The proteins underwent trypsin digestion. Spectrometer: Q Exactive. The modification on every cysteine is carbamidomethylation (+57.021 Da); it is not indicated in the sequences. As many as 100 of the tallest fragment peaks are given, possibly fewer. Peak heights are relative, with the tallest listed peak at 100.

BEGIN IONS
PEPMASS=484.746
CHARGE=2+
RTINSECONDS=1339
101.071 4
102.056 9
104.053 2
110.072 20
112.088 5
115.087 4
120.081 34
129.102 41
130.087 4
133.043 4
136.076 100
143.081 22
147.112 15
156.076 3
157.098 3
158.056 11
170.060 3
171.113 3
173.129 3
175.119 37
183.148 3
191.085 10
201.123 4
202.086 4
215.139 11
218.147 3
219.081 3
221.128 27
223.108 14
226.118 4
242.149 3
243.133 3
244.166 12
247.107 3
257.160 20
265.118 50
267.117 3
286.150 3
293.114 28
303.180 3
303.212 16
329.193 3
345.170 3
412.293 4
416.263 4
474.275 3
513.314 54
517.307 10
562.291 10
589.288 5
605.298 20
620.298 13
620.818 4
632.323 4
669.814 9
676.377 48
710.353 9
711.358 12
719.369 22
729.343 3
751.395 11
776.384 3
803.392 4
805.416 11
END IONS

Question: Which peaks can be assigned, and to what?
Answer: 175.119: y1 | 303.180: y2 | 416.263: y3 | 513.314: y4 | 257.160: y4 2+ | 676.377: y5 | 805.416: y6 | 293.114: b2 | 286.150: y2-NH3 | 265.118: a2 | 242.149: int. IQ | 101.071: Imm-Q | 102.056: Imm-E | 112.088: Imm-R-NH3 | 136.076: Imm-Y

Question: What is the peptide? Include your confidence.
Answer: YEYPIQR
Assignment confidence: almost certain

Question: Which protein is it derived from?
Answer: Dynein axonemal assembly factor 10 (DNAAF10, Q96MX6), residues 289 to 295.

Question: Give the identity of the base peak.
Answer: m/z 136.076: Imm-Y, the immonium ion of tyrosine.

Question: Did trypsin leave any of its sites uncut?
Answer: Count: 0.